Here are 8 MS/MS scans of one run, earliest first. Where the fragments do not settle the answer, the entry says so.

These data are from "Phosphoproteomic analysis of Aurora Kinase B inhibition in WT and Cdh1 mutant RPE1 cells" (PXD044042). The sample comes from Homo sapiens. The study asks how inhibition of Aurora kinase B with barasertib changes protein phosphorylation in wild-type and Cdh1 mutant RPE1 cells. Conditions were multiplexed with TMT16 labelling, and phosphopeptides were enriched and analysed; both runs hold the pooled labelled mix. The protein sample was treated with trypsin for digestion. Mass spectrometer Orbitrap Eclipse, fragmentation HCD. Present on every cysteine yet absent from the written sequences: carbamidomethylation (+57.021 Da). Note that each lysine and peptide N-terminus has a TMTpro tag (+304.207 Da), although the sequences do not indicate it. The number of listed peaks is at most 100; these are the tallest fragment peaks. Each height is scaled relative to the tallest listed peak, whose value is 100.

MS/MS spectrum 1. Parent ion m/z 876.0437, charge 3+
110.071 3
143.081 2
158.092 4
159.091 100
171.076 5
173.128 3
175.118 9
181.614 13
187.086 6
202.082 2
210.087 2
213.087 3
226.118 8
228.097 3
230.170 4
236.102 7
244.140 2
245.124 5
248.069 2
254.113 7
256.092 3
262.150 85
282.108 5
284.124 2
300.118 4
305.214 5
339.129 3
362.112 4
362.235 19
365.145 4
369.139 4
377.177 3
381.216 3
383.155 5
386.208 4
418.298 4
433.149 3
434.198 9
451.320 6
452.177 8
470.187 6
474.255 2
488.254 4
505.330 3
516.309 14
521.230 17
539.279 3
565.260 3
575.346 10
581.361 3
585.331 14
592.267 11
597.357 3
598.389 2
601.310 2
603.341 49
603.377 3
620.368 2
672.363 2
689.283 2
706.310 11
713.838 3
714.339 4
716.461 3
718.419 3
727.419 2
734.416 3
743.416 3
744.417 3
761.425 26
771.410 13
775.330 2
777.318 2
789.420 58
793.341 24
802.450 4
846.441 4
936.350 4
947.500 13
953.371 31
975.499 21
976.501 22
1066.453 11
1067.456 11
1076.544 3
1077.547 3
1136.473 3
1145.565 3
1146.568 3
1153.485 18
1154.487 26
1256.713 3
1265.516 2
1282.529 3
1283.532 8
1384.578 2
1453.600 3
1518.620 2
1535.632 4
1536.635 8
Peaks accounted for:
175.118: y1 +R
262.150: y2 +S
377.177: y3 +D
434.198: y4 +G
521.230: y5 +S
592.267: y6 +A
706.310: y7 +N
793.341: y8 +S
953.371: y9 +C
1066.453: y10 +L
1153.485: y11 +S
1282.529: y12 +E
362.235: b1 +G
516.309: b3 +PG
603.341: b4 +S
789.420: b5 +W
975.499: b6 +W
1076.544: b7 +T
158.092: y1-NH3
244.140: y2-H2O
245.124: y2-NH3
689.283: y7-NH3
775.330: y8-H2O
936.350: y9-NH3
585.331: b4-H2O
771.410: b5-H2O
1145.565: b8-H3PO4
575.346: a4
761.425: a5
947.500: a6
202.082: SN internal
248.069: CS internal
362.112: CSN internal
433.149: CSNA internal
159.091: imm(W)
305.214: intact tag
976.501: b6 isotope
1067.456: y10 isotope
1077.547: b7 isotope
1146.568: b8-H3PO4 isotope
1154.487: y11 isotope
Leading candidate: GPGSWWTS[+79.9663]TESLCSNASGDSR - 0.80; else GPGSWWTST[+79.9663]ESLCSNASGDSR - 0.15

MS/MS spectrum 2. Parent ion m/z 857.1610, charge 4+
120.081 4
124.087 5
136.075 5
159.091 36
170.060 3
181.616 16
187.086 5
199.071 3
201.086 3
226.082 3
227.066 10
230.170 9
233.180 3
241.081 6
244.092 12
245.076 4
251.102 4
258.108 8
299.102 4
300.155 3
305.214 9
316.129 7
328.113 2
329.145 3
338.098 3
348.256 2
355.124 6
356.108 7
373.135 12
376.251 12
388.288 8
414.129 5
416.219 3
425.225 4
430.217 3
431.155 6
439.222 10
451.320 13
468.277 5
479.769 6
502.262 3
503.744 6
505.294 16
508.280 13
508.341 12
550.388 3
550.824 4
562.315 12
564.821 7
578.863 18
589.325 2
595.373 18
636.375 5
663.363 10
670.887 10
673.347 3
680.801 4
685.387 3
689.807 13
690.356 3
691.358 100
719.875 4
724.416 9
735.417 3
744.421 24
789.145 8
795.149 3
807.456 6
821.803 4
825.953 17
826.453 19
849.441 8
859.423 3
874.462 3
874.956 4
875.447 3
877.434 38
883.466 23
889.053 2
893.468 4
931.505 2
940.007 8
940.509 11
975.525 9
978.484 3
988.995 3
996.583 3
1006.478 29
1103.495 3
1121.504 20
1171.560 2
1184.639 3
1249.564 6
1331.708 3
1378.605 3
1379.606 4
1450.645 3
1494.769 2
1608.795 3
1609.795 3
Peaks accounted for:
451.320: y1 +K
508.341: y2 +G
595.373: y3 +S
724.416: y4 +E
578.863: y5++ +K
636.375: y6++ +D
719.875: y7++ +S[+79.9663]
988.995: y11++
376.251: b1 +A
505.294: b2 +E
562.315: b3 +G
691.358: b4 +E
877.434: b5 +W
1006.478: b6 +E
1121.504: b7 +D
1249.564: b8 +Q
1378.605: b9 +E
670.887: y7-H3PO4++
744.421: y8-H3PO4++
825.953: y9-H3PO4++
883.466: y10-H3PO4++
940.007: y11-H3PO4++
975.525: y12-H3PO4++
673.347: b4-H2O
859.423: b5-H2O
1103.495: b7-H2O
1450.645: b19-H2O++
348.256: a1
663.363: a4
849.441: a5
978.484: a6
201.086: EA internal
227.066: ED-H2O internal
244.092: DQ internal
245.076: ED internal
258.108: QE internal
300.155: ALD internal
316.129: EW internal
329.145: QEA internal
355.124: EDQ-H2O internal
373.135: EDQ internal
431.155: WED internal
120.081: imm(F)
136.075: imm(Y)
159.091: imm(W)
305.214: intact tag
826.453: y9-H3PO4++ isotope
940.509: y11-H3PO4++ isotope
1379.606: b9 isotope
Leading candidate: AEGEWEDQEALDYFS[+79.9663]DKESGK - 0.99
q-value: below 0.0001
Stretches of unproven order: L11-F14

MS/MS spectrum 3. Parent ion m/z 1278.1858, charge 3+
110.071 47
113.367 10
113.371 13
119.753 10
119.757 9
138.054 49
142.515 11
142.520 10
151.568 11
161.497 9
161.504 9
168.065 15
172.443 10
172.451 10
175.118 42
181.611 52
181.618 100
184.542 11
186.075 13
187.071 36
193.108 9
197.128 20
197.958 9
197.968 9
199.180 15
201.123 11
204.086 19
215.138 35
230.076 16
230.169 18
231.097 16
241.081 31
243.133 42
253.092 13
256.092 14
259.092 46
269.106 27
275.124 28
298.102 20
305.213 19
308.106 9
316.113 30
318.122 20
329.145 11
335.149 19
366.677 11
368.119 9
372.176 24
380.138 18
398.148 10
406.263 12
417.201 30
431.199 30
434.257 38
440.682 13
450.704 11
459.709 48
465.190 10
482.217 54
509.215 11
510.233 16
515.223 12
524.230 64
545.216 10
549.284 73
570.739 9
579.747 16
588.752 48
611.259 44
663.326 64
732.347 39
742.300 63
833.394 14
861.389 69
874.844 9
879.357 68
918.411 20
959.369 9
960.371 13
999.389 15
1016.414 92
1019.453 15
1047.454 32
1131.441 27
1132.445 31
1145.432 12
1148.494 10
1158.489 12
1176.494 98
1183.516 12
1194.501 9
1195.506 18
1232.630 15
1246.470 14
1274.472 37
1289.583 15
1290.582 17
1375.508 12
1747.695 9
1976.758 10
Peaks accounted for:
175.118: y1 +R
335.149: y2 +C
482.217: y3 +F
611.259: y4 +E
742.300: y5 +M
879.357: y6 +H
1016.414: y7 +H
1131.441: y8 +D
1246.470: y9 +D
1375.508: y10 +E
434.257: b1 +E
549.284: b2 +D
663.326: b3 +N
959.369: b5 +S[+79.9663]E
1145.432: b7 +GE
1274.472: b8 +E
318.122: y2-NH3
465.190: y3-NH3
999.389: y7-NH3
732.347: b4-H3PO4
861.389: b5-H3PO4
918.411: b6-H3PO4
1047.454: b7-H3PO4
1176.494: b8-H3PO4
1289.583: b9-H3PO4
406.263: a1
187.071: EG internal
215.138: EI-CO internal
230.076: DN internal
231.097: EE-CO internal
241.081: EE-H2O internal
243.133: EI internal
253.092: DH internal
259.092: EE internal
269.106: HM internal
275.124: HH internal
298.102: EGE-H2O internal
308.106: FC internal
316.113: EGE internal
329.145: VGGD internal
368.119: DDH internal
372.176: EEI internal
380.138: HME-H2O internal
398.148: HME internal
545.216: HMEF internal
110.071: imm(H)
305.213: intact tag
1132.445: y8 isotope
1290.582: b9-H3PO4 isotope
Leading candidate: EDNS[+79.9663]EGEEILEEVGGDLEEEDDHHMEFCR - 0.99
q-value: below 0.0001
Stretches of unproven order: S4-E5, G6-E7, I9-E19

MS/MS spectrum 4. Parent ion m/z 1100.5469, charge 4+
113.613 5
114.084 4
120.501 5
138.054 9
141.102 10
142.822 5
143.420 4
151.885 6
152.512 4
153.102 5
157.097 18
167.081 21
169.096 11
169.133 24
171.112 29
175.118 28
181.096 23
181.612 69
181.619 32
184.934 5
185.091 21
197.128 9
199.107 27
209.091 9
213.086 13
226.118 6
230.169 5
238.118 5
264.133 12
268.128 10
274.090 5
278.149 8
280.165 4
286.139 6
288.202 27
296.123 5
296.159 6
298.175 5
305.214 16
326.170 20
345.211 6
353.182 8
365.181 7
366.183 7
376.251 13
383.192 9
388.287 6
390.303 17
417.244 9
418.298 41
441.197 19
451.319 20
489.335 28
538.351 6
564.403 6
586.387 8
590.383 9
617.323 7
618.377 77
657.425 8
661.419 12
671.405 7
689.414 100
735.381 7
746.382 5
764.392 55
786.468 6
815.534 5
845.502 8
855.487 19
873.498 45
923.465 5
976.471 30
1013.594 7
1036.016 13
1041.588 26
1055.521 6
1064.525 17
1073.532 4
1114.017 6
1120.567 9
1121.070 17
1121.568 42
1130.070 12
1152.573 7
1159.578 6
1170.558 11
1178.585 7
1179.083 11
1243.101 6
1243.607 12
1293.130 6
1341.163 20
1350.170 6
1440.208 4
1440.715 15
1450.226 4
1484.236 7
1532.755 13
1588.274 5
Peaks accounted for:
175.118: y1 +R
288.202: y2 +L
417.244: y3 +E
617.323: y5 +AE
764.392: y6 +F
976.471: y8 +PD
418.298: b1 +L
489.335: b2 +A
618.377: b3 +E
689.414: b4 +A
786.468: b5 +P
873.498: b6 +S
1041.588: b8 +PA
746.382: y6-H2O
1120.567: y21-H3PO4++
671.405: b4-H2O
855.487: b6-H2O
390.303: a1
590.383: a3
661.419: a4
845.502: a6
1013.594: a8
268.128: TPS-H2O internal
278.149: PTP-H2O internal
280.165: TPV-H2O internal
286.139: TPS internal
296.159: PTP internal
298.175: TPV internal
326.170: PVE internal
353.182: APSP internal
383.192: PTPS internal
441.197: PVED internal
305.214: intact tag
1121.070: y21-H3PO4++ isotope
1121.568: y21-H3PO4++ 2nd isotope
Leading candidate: LAEAPSPAPTPSPTPVEDLGPQTSTSPGRLS[+79.9663]PDFAEELR - 0.45; else LAEAPSPAPTPSPTPVEDLGPQTSTS[+79.9663]PGRLSPDFAEELR - 0.20; else LAEAPSPAPTPSPTPVEDLGPQTS[+79.9663]TSPGRLSPDFAEELR - 0.05; else LAEAPSPAPTPS[+79.9663]PTPVEDLGPQTSTSPGRLSPDFAEELR - 0.05

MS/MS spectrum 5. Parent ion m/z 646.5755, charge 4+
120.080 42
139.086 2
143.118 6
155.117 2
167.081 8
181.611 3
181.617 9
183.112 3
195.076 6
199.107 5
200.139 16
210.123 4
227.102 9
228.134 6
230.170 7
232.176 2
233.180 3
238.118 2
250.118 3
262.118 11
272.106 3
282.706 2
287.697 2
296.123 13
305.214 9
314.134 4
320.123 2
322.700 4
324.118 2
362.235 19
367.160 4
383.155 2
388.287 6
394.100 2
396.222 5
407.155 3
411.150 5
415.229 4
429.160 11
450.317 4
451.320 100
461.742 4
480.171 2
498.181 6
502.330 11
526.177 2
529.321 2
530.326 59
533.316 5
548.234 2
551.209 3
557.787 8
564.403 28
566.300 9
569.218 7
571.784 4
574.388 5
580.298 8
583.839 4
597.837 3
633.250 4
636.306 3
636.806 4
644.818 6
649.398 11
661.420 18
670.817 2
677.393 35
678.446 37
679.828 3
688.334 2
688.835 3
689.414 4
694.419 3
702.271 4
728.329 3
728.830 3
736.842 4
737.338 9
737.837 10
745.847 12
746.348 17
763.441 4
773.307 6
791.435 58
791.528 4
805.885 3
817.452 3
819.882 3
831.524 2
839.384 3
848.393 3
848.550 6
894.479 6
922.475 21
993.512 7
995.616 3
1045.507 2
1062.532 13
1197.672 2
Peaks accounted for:
451.320: y1 +K
564.403: y2 +L
282.706: y2++
678.446: y3 +N
791.528: y4 +I
848.550: y5 +G
995.616: y6 +F
1197.672: y8 +SD
362.235: b1 +G
530.326: b3 +PA
677.393: b4 +F
791.435: b5 +N
922.475: b6 +M
993.512: b7 +A
661.420: y3-NH3
831.524: y5-NH3
1062.532: b8-H3PO4
502.330: a3
649.398: a4
763.441: a5
894.479: a6
199.107: PE-CO internal
200.139: IN-CO internal
227.102: PE internal
228.134: IN internal
262.118: FN internal
296.123: PES-H2O internal
314.134: PES internal
320.123: DFG internal
394.100: S[+79.9663]PE internal
407.155: SDFG internal
429.160: PESD internal
633.250: PESDFG internal
120.080: imm(F)
305.214: intact tag
Leading candidate: GPAFNMAS[+79.9663]PESDFGINLK - 0.99
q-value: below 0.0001
Stretches of unproven order: P2-A3, S8-E10, S11-D12

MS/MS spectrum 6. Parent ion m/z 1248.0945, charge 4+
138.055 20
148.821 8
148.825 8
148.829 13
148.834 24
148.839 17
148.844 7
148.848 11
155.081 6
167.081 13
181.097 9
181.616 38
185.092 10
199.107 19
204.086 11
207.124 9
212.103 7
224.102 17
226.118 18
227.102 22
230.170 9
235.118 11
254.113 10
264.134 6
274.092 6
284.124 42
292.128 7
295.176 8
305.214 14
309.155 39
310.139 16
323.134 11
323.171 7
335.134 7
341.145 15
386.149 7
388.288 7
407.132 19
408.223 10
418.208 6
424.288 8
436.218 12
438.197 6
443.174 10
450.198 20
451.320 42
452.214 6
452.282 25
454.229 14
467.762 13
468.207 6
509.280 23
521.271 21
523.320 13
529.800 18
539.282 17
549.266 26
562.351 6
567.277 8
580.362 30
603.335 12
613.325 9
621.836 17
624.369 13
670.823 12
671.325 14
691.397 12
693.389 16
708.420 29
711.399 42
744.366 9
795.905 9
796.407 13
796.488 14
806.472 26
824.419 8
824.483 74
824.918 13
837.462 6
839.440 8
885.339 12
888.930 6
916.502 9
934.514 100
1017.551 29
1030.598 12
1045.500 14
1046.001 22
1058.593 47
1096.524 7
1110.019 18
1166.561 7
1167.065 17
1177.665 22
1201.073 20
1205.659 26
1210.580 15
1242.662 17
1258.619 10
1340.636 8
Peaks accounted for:
451.320: y1 +K
580.362: y2 +E
708.420: y3 +Q
837.462: y4 +E
934.514: y5 +P
467.762: y5++
1340.636: y8 +PQT[+79.9663]
670.823: y8++
452.282: b1 +F
523.320: b2 +A
624.369: b3 +T
711.399: b4 +S
824.483: b5 +L
1058.593: b7 +PH
529.800: b7++
1205.659: b8 +F
603.335: b8++
795.905: b12++
824.419: b13++ +G
1045.500: b17++
1110.019: b18++ +E
1166.561: b19++ +L
562.351: y2-H2O
691.397: y3-NH3
916.502: y5-H2O
1017.551: y6-H3PO4
509.280: y6-H3PO4++
549.266: y6-H2O++
1242.662: y8-H3PO4
621.836: y8-H3PO4++
693.389: b4-H2O
806.472: b5-H2O
1201.073: b20-H3PO4++
424.288: a1
796.488: a5
1030.598: a7
1177.665: a8
155.081: PG internal
167.081: PS-H2O internal
181.097: PT-H2O internal
185.092: PS internal
199.107: PT internal
207.124: PH-CO internal
226.118: PQ internal
227.102: PE internal
235.118: PH internal
284.124: PEG internal
386.149: PGCA internal
407.132: PQT[+79.9663] internal
443.174: PTED internal
468.207: PEGPS internal
567.277: PEGPSV internal
305.214: intact tag
671.325: y8++ isotope
796.407: b12++ isotope
824.918: b13++ isotope
1046.001: b17++ isotope
1167.065: b19++ isotope
Leading candidate: FATSLPHFPGCAGPTEDELS[+79.9663]LPEGPSVPSSSLPQT[+79.9663]PEQEK - 0.30; else FATSLPHFPGCAGPTEDELSLPEGPSVPS[+79.9663]SSLPQT[+79.9663]PEQEK - 0.20; else FATSLPHFPGCAGPTEDELSLPEGPSVPSS[+79.9663]SLPQT[+79.9663]PEQEK - 0.20; else FATSLPHFPGCAGPTEDELSLPEGPS[+79.9663]VPSSSLPQT[+79.9663]PEQEK - 0.15

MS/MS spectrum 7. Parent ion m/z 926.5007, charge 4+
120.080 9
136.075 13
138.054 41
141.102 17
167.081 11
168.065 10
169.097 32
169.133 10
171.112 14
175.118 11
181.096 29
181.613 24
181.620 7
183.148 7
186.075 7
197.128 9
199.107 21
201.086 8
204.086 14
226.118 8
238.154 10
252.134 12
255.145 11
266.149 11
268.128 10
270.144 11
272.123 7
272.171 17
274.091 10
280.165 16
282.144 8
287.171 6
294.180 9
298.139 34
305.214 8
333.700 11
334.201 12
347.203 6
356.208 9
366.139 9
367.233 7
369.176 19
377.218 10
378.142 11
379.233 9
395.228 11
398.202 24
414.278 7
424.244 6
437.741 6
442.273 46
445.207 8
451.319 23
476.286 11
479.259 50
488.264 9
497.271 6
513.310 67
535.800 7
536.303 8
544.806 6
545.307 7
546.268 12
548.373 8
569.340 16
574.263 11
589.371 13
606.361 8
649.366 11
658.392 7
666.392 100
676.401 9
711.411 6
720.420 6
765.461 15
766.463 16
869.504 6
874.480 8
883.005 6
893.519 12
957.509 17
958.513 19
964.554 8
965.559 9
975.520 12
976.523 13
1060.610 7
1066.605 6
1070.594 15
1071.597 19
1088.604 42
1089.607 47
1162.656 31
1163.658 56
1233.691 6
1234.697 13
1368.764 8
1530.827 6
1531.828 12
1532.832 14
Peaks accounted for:
175.118: y1 +R
272.171: y2 +P
569.340: y5 +PSL
666.392: y6 +P
333.700: y6++
765.461: y7 +V
893.519: y8 +Q
964.554: y9 +A
1162.656: y11 +PT
1233.691: y12 +A
1530.827: y15 +PAE
442.273: b1 +H
513.310: b2 +A
711.411: b4 +PT
356.208: b4++
874.480: b5 +Y
437.741: b5++
975.520: b6 +T
488.264: b6++
1088.604: b7 +I
544.806: b7++
255.145: y2-NH3
649.366: y6-NH3
347.203: b4-H2O++
957.509: b6-H2O
479.259: b6-H2O++
1070.594: b7-H2O
535.800: b7-H2O++
414.278: a1
1060.610: a7
252.134: APT-H2O internal
270.144: APT internal
272.123: AEA internal
282.144: PPS internal
294.180: VPP internal
298.139: PAE internal
369.176: PAEA internal
378.142: PLS[+79.9663] internal
395.228: PPSL internal
398.202: PTAQ internal
497.271: PTAQV internal
574.263: PLS[+79.9663]PV internal
136.075: imm(Y)
305.214: intact tag
536.303: b7-H2O++ isotope
545.307: b7++ isotope
958.513: b6-H2O isotope
965.559: y9 isotope
976.523: b6 isotope
1071.597: b7-H2O isotope
1089.607: b7 isotope
Leading candidate: HAPTYTIPLS[+79.9663]PVLSPTLPAEAPTAQVPPSLPR - 0.75; else HAPTYTIPLSPVLS[+79.9663]PTLPAEAPTAQVPPSLPR - 0.20

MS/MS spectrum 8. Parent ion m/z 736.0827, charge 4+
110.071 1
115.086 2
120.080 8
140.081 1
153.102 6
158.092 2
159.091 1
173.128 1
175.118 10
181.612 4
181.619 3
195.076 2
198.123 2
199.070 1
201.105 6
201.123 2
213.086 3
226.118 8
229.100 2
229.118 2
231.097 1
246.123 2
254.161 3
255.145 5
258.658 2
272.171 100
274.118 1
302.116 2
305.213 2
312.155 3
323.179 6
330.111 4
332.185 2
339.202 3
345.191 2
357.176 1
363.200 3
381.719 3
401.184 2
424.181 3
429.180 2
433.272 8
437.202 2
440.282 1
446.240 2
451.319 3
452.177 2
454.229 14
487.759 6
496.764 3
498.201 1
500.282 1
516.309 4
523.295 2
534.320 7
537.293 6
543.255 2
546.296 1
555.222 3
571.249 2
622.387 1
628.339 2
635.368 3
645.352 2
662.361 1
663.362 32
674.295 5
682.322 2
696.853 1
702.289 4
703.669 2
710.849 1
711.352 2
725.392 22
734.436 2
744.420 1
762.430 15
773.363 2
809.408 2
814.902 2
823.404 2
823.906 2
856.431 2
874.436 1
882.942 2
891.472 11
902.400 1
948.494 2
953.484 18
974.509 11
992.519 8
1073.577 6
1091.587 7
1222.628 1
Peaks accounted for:
175.118: y1 +R
272.171: y2 +P
500.282: y4 +LD
628.339: y5 +Q
725.392: y6 +P
363.200: y6++
856.431: y7 +M
953.484: y8 +P
433.272: b1 +Q
534.320: b2 +T
663.362: b3 +E
762.430: b4 +V
891.472: b5 +E
992.519: b6 +T
1091.587: b7 +V
1222.628: b8 +M
158.092: y1-NH3
254.161: y2-H2O
255.145: y2-NH3
516.309: b2-H2O
645.352: b3-H2O
744.420: b4-H2O
974.509: b6-H2O
1073.577: b7-H2O
635.368: a3
734.436: a4
173.128: TV-CO internal
198.123: PQ-CO internal
201.105: PM-CO internal
201.123: TV internal
213.086: DP internal
226.118: PQ internal
229.100: PM internal
229.118: EV internal
231.097: TE internal
339.202: PQL internal
357.176: QLD internal
454.229: PQLD internal
682.322: PMPQLD internal
120.080: imm(F)
305.213: intact tag
Leading candidate: QTEVETVMS[+79.9663]EVS[+79.9663]GFPMPQLDPR - 0.98
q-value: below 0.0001
Stretches of unproven order: S9-F14, L19-D20